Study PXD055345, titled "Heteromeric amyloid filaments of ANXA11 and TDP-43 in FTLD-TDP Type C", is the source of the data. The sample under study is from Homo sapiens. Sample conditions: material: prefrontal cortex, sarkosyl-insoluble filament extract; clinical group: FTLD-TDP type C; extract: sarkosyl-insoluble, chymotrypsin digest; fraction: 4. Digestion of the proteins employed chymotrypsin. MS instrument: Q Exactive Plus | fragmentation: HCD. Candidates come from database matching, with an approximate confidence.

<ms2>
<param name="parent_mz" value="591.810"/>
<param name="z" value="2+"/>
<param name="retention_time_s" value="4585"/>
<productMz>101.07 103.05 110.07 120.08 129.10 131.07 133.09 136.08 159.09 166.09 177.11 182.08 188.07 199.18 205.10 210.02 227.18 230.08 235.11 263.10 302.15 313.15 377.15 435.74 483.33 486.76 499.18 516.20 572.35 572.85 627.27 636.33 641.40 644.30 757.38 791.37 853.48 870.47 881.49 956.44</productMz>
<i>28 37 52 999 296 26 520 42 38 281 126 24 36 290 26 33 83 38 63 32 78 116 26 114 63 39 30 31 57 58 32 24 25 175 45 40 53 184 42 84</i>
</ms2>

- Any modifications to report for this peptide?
  No, none to report.

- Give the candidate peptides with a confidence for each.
  LLKQSANDFF
ID confidence: near certain, 99%

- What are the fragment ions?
  - imm F, 120.08
- a2, 199.18
- y1, 166.09
- b8, 870.47
- y2, 313.15
- b8²⁺, 435.74
- y8, 956.44
- b2, 227.18
- int(DF-CO), 235.11
- b4, 483.33
- int(ND), 230.08
- int(DF), 263.10
- imm Q, 101.07
- int(NDF), 377.15
- b6, 641.40

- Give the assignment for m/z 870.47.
  m/z 870.47 represents b8, namely the first 8 residues (LLKQSAND), charge 1+.